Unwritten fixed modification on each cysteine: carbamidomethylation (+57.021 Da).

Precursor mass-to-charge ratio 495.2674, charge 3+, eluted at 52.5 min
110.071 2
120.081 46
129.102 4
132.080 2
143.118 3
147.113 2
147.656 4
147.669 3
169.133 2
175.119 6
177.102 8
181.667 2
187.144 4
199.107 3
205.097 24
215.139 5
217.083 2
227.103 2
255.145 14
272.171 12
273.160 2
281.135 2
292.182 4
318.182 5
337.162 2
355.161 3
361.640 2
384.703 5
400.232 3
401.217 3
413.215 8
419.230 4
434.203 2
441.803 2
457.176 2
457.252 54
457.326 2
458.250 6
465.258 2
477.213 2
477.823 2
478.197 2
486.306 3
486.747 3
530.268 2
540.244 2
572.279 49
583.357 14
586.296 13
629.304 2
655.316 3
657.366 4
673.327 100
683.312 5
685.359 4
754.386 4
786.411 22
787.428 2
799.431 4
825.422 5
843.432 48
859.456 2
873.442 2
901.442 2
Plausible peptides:
#1 RATEAGVSEPTLPR | 0.90
Mass error: +0.9 ppm
Intensity explained: 15%
Backbone bonds with an ion: 6 of 13
Species: Mycobacterium tuberculosis
Measured neutral mass: 1482.780 Da
Residues the ladder does not order: R1-G6, S8-E9, T11-L12
Fragment assignments: 175.12 y1, 255.15 y2-NH3, 272.17 y2, 292.18 y5^2, 486.31 y4, 583.36 y5, 586.30 b6, 657.37 a7, 685.36 b7, 754.39 b8-H2O, 799.43 y7, 873.44 a9, 901.44 b9
Probably co-isolated: FGLTDGQPR (2+, m/z 495.75): 205.10 b2, 318.18 b3, 400.23 y3, 419.23 b4, 457.25 y4, 572.28 y5, 673.33 y6, 786.41 y7, 843.43 y8

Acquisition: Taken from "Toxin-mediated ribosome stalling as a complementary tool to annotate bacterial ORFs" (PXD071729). The biological material was derived from Mycobacterium tuberculosis H37Rv. Cleaved with trypsin. The mass spectrometer used for acquisition was Orbitrap Eclipse.